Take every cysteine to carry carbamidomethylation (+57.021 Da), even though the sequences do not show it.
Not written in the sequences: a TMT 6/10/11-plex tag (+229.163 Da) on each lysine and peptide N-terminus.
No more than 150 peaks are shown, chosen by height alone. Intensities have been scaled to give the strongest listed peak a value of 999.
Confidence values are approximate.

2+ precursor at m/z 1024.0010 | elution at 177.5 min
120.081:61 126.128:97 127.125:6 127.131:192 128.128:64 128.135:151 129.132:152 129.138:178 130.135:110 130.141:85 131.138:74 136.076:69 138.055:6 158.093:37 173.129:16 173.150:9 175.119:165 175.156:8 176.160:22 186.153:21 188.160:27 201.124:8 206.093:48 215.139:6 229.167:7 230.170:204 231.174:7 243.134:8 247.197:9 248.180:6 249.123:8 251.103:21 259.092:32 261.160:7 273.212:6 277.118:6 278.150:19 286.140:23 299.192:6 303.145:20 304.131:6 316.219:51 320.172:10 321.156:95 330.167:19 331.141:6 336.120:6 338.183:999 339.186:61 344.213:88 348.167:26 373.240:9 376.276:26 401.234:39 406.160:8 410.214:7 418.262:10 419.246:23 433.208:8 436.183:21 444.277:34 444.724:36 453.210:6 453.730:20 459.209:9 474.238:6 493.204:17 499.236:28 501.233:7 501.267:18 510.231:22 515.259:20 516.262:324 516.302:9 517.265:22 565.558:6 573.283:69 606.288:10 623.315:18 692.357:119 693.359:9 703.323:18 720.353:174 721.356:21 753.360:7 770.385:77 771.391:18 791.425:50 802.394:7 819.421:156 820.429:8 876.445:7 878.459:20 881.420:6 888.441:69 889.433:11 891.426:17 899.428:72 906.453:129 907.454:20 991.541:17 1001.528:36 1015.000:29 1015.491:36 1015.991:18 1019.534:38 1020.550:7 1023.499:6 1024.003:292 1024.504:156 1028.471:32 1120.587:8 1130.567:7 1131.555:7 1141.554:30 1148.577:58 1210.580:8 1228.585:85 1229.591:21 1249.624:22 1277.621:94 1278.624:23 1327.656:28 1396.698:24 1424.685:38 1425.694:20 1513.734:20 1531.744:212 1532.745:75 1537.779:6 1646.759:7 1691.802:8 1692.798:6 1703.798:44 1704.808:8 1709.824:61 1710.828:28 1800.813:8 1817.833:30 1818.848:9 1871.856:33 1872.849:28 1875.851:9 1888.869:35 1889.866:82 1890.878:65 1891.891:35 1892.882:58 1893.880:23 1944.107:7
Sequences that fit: {"NGDGFVSLEEFLGDYR": 0.99}
PTMs: only the fixed ones | Chemical formula: C89[13C]4H136N21[15N]O30 | Precursor error: -1.1 ppm | Bond coverage: 15 of 15 | Protein's organism: Homo sapiens
Interpreted peaks:
mz,ion
175.119,y1
338.183,y2
453.210,y3
510.231,y4
623.315,y5
770.385,y6
899.428,y7
1028.471,y8
1141.554,y9
1228.585,y10
1327.656,y11
1531.744,y13
1646.759,y14
1703.798,y15
344.213,b1
401.234,b2
516.262,b3
573.283,b4
720.353,b5
819.421,b6
906.453,b7
1019.534,b8
1148.577,b9
1277.621,b10
1424.685,b11
1537.779,b12
1709.824,b14
158.093,y1-NH3
320.172,y2-H2O
321.156,y2-NH3
436.183,y3-NH3
493.204,y4-NH3
606.288,y5-NH3
753.360,y6-NH3
881.420,y7-H2O
1210.580,y10-H2O
1513.734,y13-H2O
499.236,b3-NH3
703.323,b5-NH3
802.394,b6-NH3
888.441,b7-H2O
889.433,b7-NH3
1001.528,b8-H2O
1130.567,b9-H2O
1131.555,b9-NH3
1691.802,b14-H2O
316.219,a1
373.240,a2
692.357,a5
791.425,a6
878.459,a7
991.541,a8
1120.587,a9
1249.624,a10
1396.698,a11
1015.000,precursor-H2O 2+
1024.003,precursor 2+
173.129,int SL-CO
201.124,int SL
215.139,int LE-CO
243.134,int LE
249.123,int EF-CO
259.092,int EE
261.160,int FL
277.118,int EF
286.140,int LGD
330.167,int SLE
336.120,int GDY
406.160,int EEF
433.208,int FLGD
459.209,int SLEE
120.081,imm(F)
136.076,imm(Y)
230.170,cleaved tag
126.128,reporter
127.125,reporter
127.131,reporter
128.128,reporter
128.135,reporter
129.132,reporter
129.138,reporter
130.135,reporter
130.141,reporter
131.138,reporter
231.174,cleaved tag 13C
339.186,y2 13C
517.265,b3 13C
693.359,a5 13C
721.356,b5 13C
771.391,y6 13C
820.429,b6 13C
907.454,b7 13C
1024.504,precursor 2+ 13C
1229.591,y10 13C
1278.624,b10 13C
1425.694,b11 13C
1532.745,y13 13C
1692.798,b14-H2O 13C
1704.808,y15 13C
1710.828,b14 13C

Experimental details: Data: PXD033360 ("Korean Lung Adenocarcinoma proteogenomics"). Sample from Homo sapiens. Sample details: material: lung tissue; clinical group: never-smoker lung adenocarcinoma without EGFR or ALK alteration; extract: tryptic peptides, high-pH reversed-phase fraction, global proteome; fraction: 11. enzyme=trypsin. Fragmentation by HCD; spectra measured on Q Exactive.